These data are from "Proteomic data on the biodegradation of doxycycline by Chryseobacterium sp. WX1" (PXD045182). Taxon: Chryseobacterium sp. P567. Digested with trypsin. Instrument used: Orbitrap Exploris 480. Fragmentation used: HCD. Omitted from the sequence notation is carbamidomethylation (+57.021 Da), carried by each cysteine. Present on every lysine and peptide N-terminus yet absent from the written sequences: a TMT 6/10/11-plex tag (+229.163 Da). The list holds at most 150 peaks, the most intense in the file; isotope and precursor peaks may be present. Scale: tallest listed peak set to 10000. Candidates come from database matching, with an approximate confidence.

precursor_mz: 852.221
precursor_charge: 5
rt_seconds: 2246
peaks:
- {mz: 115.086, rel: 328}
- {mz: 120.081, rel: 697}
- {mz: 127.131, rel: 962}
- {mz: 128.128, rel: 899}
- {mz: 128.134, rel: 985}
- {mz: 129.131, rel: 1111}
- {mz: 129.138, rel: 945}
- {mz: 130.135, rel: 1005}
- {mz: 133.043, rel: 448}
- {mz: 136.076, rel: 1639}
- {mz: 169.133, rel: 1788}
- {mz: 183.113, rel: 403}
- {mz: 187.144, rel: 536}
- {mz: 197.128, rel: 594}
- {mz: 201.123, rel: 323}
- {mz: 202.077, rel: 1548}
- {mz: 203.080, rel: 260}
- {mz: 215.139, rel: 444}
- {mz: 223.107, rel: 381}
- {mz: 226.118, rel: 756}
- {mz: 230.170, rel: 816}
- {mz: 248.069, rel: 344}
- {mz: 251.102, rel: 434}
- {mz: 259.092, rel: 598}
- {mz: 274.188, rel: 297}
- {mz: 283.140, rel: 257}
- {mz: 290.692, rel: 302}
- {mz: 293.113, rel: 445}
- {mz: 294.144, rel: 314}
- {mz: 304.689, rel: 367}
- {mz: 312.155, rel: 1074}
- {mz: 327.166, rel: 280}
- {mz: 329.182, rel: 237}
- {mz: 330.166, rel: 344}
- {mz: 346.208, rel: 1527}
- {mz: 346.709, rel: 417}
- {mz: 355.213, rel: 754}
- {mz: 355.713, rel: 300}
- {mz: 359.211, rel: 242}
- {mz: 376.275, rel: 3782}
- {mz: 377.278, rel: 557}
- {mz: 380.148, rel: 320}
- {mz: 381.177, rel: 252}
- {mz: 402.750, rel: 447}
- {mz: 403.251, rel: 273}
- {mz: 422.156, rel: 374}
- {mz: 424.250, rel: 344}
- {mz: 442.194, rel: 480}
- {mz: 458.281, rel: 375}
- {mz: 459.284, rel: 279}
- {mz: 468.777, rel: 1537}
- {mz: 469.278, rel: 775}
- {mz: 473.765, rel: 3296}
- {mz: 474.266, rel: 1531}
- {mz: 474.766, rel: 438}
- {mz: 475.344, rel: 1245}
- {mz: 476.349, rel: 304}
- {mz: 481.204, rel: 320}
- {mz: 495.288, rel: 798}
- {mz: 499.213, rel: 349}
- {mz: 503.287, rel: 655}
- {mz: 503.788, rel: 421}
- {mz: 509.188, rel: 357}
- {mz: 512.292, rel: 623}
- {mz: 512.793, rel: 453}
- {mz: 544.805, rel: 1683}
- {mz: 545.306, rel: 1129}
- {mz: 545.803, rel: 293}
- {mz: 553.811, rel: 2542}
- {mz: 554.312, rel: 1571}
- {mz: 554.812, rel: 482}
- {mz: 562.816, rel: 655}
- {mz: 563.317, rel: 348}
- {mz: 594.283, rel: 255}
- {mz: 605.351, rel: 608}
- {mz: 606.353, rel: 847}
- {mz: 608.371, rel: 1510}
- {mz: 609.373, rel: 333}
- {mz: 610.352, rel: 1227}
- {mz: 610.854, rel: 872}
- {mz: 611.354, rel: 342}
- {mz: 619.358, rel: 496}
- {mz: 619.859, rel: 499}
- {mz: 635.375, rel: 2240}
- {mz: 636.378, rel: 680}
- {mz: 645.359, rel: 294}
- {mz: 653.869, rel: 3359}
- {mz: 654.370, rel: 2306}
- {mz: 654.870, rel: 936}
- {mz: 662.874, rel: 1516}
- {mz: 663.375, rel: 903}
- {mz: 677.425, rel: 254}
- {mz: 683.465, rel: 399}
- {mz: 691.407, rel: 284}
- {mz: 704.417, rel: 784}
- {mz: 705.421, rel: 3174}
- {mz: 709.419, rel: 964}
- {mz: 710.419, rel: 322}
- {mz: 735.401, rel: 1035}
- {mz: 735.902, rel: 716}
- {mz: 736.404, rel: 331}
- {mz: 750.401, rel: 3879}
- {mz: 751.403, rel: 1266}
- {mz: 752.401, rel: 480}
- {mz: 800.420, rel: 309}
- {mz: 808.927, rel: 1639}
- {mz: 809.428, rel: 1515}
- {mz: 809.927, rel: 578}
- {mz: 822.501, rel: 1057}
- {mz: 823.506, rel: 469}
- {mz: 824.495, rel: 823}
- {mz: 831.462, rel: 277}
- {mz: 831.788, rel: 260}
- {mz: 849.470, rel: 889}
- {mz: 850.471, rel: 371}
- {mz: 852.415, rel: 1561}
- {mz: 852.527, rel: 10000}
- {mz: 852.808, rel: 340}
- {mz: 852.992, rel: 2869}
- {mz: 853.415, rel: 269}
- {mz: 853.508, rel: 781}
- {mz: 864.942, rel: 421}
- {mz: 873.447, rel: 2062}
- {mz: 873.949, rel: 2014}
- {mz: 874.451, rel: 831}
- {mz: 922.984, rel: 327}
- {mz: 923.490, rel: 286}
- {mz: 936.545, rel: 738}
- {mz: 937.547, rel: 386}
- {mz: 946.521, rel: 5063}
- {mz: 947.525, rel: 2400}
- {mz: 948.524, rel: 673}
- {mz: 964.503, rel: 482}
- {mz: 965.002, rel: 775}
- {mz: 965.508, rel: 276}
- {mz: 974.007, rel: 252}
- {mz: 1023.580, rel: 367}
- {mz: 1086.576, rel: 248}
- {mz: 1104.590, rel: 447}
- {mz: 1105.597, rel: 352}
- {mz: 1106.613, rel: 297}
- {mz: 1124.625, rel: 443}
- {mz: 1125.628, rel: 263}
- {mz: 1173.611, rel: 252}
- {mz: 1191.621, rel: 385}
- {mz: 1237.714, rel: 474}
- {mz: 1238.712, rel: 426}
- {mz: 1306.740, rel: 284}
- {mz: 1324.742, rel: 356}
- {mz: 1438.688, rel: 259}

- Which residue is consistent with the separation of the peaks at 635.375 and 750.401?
  The peaks are 115.026 apart, matching aspartate (D) with residue mass 115.027.

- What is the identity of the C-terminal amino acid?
  That is lysine (K).

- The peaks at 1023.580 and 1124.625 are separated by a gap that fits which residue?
  It works out to 101.045, which fits threonine (T) (residue mass 101.048).

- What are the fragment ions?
  376.275 -> y1+, 475.344 -> y2+, 635.375 -> y3+, 750.401 -> y4+, 849.470 -> y5+, 946.521 -> y6+, 473.765 -> y6++, 1104.590 -> y8+, 1191.621 -> y9+, 1438.688 -> y11+, 424.250 -> b2+, 495.288 -> b3+, 608.371 -> b4+, 304.689 -> b4++, 709.419 -> b5+, 355.213 -> b5++, 822.501 -> b6+, 936.545 -> b7+, 468.777 -> b7++, 1023.580 -> b8+, 512.292 -> b8++, 1124.625 -> b9+, 562.816 -> b9++, 1237.714 -> b10+, 619.358 -> b10++, 1324.742 -> b11+, 662.874 -> b11++, 808.927 -> b13++, 873.447 -> b14++, 922.984 -> b15++, 831.462 -> y5-H2O+, 1086.576 -> y8-H2O+, 1173.611 -> y9-H2O+, 691.407 -> b5-H2O+, 346.208 -> b5-H2O++, 402.750 -> b6-H2O++, 503.287 -> b8-H2O++, 553.811 -> b9-H2O++, 610.352 -> b10-H2O++, 1306.740 -> b11-H2O+, 653.869 -> b11-H2O++, 735.401 -> b12-H2O++, 800.420 -> b13-NH3++, 864.942 -> b14-NH3++, 169.133 -> PV-CO internal, 183.113 -> LS-H2O internal, 187.144 -> IT-CO internal, 197.128 -> PV internal, 201.123 -> LS internal, 215.139 -> IT internal, 223.107 -> SY-CO internal, 226.118 -> PQ internal, 248.069 -> SC internal, 251.102 -> SY internal, 259.092 -> EE internal, 283.140 -> GPQ internal, 293.113 -> YE internal, 312.155 -> PVD internal, 327.166 -> PQT internal, 329.182 -> TIN internal, 330.166 -> SLE internal, 380.148 -> SYE internal, 422.156 -> YEE internal, 442.194 -> PQTD internal, 509.188 -> SYEE internal, 120.081 -> immonium F, 133.043 -> immonium C(cam), 136.076 -> immonium Y, 230.170 -> intact tag, 127.131 -> tag reporter, 128.128 -> tag reporter, 128.134 -> tag reporter, 129.131 -> tag reporter, 129.138 -> tag reporter, 130.135 -> tag reporter, 346.709 -> b5-H2O++ 13C, 355.713 -> b5++ 13C, 377.278 -> y1+ 13C, 403.251 -> b6-H2O++ 13C, 469.278 -> b7++ 13C, 474.266 -> y6++ 13C, 474.766 -> y6++ 13C2, 476.349 -> y2+ 13C, 503.788 -> b8-H2O++ 13C, 512.793 -> b8++ 13C, 554.312 -> b9-H2O++ 13C, 554.812 -> b9-H2O++ 13C2, 563.317 -> b9++ 13C, 609.373 -> b4+ 13C, 610.854 -> b10-H2O++ 13C, 611.354 -> b10-H2O++ 13C2, 619.859 -> b10++ 13C, 636.378 -> y3+ 13C, 654.370 -> b11-H2O++ 13C, 654.870 -> b11-H2O++ 13C2, 663.375 -> b11++ 13C, 710.419 -> b5+ 13C, 735.902 -> b12-H2O++ 13C, 736.404 -> b12-H2O++ 13C2, 751.403 -> y4+ 13C, 752.401 -> y4+ 13C2, 809.428 -> b13++ 13C, 809.927 -> b13++ 13C2, 823.506 -> b6+ 13C, 850.471 -> y5+ 13C, 873.949 -> b14++ 13C, 874.451 -> b14++ 13C2, 923.490 -> b15++ 13C, 937.547 -> b7+ 13C, 947.525 -> y6+ 13C, 948.524 -> y6+ 13C2, 1105.597 -> y8+ 13C, 1125.628 -> b9+ 13C, 1238.712 -> b10+ 13C

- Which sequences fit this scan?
  GHAITINSTLSYEEVSLEGPQTDFSCSGTPVDCVK
Est. probability: 85%
Next best: GHAITINSTLSYEEVTLDGPQTDFSCSGTPVDCVK (confidence 5%)
More than one sequence is compatible with the scan.

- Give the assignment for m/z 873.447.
  m/z 873.447 is due to b14++, that is, the first 14 residues (GHAITINSTLSYEE), charge 2+.

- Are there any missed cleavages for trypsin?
  Count: 0.

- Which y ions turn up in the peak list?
  y1, y2, y3, y4, y5, y6, y8, y9 and y11.

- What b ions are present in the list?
  b2, b3, b4, b5, b6, b7, b8, b9, b10, b11, b13, b14 and b15.